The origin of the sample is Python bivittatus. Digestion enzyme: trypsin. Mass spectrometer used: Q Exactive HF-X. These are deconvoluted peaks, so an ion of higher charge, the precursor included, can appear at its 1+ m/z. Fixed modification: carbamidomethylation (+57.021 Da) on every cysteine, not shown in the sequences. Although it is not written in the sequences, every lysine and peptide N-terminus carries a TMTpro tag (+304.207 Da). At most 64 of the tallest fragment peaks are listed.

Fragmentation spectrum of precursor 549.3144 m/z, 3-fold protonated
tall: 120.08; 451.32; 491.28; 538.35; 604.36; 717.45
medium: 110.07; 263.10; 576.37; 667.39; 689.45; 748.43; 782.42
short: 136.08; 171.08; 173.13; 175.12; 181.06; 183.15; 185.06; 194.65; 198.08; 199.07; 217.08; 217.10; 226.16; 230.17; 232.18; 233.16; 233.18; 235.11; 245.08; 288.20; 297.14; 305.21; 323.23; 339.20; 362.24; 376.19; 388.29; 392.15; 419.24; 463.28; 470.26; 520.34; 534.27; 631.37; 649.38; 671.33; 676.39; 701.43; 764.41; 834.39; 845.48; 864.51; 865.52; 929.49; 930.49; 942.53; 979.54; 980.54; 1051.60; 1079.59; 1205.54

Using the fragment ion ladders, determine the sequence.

The precursor sits at m/z 549.3144 with charge 3+, so the neutral mass is 1644.921 Da.

y series, read from the C-terminus, starting from water plus a proton (19.018):
y1 451.32: +432.30 = K(+304.21)
y2 538.35: +87.03 = S
y3 667.39: +129.04 = E
y4 782.42: +115.03 = D
y5 929.49: +147.07 = F
Step from the final y ion to the whole peptide (MH+): 716.44 = residues left unassigned

b ions read from the N-terminal end; the starting point is a proton (1.007):
b1 362.24: +361.23 = G with the terminal +304.21
b2 491.28: +129.04 = E
b3 604.36: +113.08 = L/I
b4 717.45: +113.09 = L/I
b5 864.51: +147.06 = F
b6 979.54: +115.03 = D
(MH+ - H2O) less the final b ion: 648.38 = residues left unassigned

Sequence matched: GELLFDESK (theoretical mass 1644.922 Da). The mass differences alone cannot distinguish L from I.

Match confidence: 99%
Identified fragments: immonium F (120.08); internal-ES-H2O (199.07); internal-ES (217.08); y1^2 (226.16); internal-FD-CO (235.11); internal-DE (245.08); internal-FD (263.10); cleaved tag (305.21); b1 (362.24); internal-LFD (376.19); internal-FDE (392.15); y1 (451.32); a2 (463.28); b2 (491.28); y2-H2O (520.34); y2 (538.35); a3 (576.37); b3 (604.36); y3-H2O (649.38); y3 (667.39); a4 (689.45); b4 (717.45); y4-H2O (764.41); y4 (782.42); b5 (864.51); y5 (929.49); b6 (979.54)